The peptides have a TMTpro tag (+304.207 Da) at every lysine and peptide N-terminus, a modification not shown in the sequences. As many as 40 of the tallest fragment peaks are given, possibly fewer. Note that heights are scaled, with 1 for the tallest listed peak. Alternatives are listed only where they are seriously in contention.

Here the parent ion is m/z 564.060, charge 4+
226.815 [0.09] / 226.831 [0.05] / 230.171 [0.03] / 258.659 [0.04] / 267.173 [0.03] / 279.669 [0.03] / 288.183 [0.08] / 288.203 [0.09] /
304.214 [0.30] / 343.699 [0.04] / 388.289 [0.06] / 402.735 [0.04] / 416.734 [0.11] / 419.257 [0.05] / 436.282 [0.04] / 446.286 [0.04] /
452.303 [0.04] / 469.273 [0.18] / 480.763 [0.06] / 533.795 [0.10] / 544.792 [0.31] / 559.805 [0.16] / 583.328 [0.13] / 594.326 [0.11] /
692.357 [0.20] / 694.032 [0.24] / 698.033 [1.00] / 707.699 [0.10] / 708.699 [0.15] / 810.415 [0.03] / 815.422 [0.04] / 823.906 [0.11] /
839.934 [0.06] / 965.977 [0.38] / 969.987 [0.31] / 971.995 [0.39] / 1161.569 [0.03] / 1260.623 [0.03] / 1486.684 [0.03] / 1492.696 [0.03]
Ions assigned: 304.21 y2(2+) +KR, 469.27 y5(2+) +NSE, 533.80 y6(2+) +E, 583.33 y7(2+) +V, 839.93 y11(2+), 419.26 b1 +N, 288.18 b2(2+) +R, 416.73 b4(2+) +QE, 480.76 b5(2+) +Q, 544.79 b6(2+) +Q, 594.33 b7(2+) +V, 823.91 b11(2+), 279.67 b2-NH3(2+), 343.70 b3-NH3(2+), 559.81 parent-NH3(4+)
Proposed peptides: {"NRQEQQVENSEKR": 0.99}
Elemental formula: C80[13C]14H159N27[15N]4O32
Intensity explained: 34%
Cleavages seen: 8 of 12
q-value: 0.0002
From protein: Uncharacterized protein (Bd2726, Q6MJP4)
Neutral mass: 2252.211 Da

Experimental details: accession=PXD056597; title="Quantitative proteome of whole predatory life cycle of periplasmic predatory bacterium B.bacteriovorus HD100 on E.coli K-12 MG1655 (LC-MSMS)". The biological material was derived from Bdellovibrio bacteriovorus HD100. The sample: strain: HD100 and K-12 MG1655; material: cell pellet; genotype: wild type; medium: Ca/HEPES buffer. For digestion, trypsin was used. The instrument used was Orbitrap Fusion Lumos.